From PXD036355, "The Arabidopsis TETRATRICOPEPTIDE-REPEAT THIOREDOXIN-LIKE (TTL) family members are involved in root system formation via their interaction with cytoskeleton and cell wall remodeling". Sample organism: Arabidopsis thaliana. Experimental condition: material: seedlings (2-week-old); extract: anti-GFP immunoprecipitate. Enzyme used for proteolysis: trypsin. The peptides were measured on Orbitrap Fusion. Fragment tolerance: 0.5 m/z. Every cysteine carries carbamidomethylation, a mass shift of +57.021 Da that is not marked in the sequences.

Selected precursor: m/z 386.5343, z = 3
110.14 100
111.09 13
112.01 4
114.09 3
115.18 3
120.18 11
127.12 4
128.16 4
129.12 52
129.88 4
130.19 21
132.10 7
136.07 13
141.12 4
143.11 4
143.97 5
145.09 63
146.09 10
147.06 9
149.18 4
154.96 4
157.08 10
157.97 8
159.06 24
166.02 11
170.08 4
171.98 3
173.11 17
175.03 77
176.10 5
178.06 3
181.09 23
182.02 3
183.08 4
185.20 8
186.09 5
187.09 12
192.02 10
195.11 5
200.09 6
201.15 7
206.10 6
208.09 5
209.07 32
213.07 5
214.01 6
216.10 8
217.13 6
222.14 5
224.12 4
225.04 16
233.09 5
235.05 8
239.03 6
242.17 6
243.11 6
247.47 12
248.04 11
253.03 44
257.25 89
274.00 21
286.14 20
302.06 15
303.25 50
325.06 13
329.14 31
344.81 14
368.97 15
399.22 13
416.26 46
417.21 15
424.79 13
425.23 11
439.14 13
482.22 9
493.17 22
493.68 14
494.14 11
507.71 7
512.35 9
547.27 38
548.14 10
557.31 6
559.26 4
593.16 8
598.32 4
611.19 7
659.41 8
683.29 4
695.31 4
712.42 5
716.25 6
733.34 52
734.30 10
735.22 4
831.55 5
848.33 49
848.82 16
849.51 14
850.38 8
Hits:
#1 TAHDWMIKR (99%)
Chemical formula: C51H80N16O13S; Explained intensity: 45%; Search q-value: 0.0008; Neutral mass: 1156.581 Da; Order not shown by the fragments: T1-A2
Peak identities: imm H (110.14); a2 (145.09); y1-H2O (157.08); imm W (159.06); b2 (173.11); y1 (175.03); b4++ (213.07); y4++ (274.00); y2-NH3 (286.14); y2 (303.25); y3-NH3 (399.22); y3 (416.26); y3 isotope (417.21); y6++ (424.79); b4 (425.23); y7++ (493.17); y4 (547.27); y4 isotope (548.14); b5 (611.19); y5 (733.34); y5 isotope (734.30); y6 (848.33)